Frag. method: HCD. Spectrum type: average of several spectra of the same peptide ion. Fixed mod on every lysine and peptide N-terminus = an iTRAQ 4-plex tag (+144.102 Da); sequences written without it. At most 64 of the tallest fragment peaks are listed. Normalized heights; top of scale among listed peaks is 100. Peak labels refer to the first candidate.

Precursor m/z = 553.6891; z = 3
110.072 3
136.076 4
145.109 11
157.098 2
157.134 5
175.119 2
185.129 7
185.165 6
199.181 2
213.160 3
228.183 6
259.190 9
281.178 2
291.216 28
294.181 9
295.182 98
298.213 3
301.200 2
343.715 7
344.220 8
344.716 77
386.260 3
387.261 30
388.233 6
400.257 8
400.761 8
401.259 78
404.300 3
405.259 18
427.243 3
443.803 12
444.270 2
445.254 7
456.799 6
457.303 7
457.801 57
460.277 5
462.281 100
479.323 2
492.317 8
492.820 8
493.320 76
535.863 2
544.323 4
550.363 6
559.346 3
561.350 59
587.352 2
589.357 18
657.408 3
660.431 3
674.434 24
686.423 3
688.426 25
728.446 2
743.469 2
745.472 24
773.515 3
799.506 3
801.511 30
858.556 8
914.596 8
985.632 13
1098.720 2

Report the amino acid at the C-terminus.
K = lysine.

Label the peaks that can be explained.
y1: 291.216
y2: 405.259
y3: 462.281
y4: 561.350
y4(2+): 281.178
y5: 674.434
y6: 745.472
y7: 858.556
y9(2+): 535.863
b3: 589.357
b3(2+): 295.182
b4: 688.426
b4(2+): 344.716
b5: 801.511
b5(2+): 401.259
b6: 914.596
b6(2+): 457.801
b7: 985.632
b7(2+): 493.320
b8: 1098.720
y2-NH3: 388.233
y3-H2O: 444.270
y3-NH3: 445.254
y4-NH3: 544.323
y5-NH3: 657.408
y6-NH3: 728.446
b2-NH3: 457.303
a4: 660.431
a5: 773.515
internal VG: 157.098
internal IA-CO: 157.134
internal IA: 185.129
internal VI-CO: 185.165
internal VI: 213.160
internal IIA: 298.213
intact tag: 145.109

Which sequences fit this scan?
{"GKDVIIALVGNK": "99%"}